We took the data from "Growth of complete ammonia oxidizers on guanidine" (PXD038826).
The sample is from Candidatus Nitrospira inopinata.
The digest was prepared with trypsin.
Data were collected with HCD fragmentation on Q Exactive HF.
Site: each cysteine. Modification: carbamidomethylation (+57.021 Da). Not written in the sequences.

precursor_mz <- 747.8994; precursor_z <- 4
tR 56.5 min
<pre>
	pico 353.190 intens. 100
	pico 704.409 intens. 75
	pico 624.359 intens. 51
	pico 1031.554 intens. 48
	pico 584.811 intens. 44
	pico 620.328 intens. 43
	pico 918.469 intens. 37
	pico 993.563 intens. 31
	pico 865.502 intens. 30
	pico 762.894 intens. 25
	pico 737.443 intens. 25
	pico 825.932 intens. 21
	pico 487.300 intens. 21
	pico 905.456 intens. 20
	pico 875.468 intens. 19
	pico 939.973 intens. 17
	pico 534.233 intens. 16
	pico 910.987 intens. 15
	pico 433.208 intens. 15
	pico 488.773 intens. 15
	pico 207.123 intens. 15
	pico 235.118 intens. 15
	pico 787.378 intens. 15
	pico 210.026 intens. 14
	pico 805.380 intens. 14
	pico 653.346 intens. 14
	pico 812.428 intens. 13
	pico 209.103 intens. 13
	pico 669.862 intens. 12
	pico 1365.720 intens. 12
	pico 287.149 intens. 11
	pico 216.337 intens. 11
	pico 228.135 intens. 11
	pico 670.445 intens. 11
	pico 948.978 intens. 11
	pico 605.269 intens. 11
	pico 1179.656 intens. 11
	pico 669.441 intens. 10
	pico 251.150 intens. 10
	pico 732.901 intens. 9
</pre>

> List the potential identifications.
1. [Gln->pyro-Glu]-QGVEHATVLLHAVGEVGESVQQIHNVVR	high, 99%

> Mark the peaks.
209.103 → int. HA
228.135 → int. VQ
251.150 → int. LH
487.300 → y4
488.773 → y8-NH3(2+)
534.233 → b5
584.811 → b11(2+)
605.269 → b6
620.328 → b12(2+)
624.359 → y5
653.346 → y18(3+)
669.862 → b13(2+)
732.901 → y13(2+)
737.443 → y6
762.894 → b15(2+)
787.378 → b8-H2O
805.380 → b8
812.428 → b16(2+)
825.932 → y15(2+)
865.502 → y7
875.468 → y16(2+)
905.456 → b18(2+)
910.987 → y17(2+)
918.469 → b9
939.973 → b19-H2O(2+)
948.978 → b19(2+)
993.563 → y8
1031.554 → b10
1179.656 → y10
1365.720 → y12

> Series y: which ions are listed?
y4, y5, y6, y7, y8, y10, y12, y13, y15, y16, y17 and y18.

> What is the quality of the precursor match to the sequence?
That is an error of +3.6 ppm, since the calculated m/z is 747.8967.

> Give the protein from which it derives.
DUF948 domain-containing protein (NITINOP_2371, A0A0S4KU61), residues 70 to 97.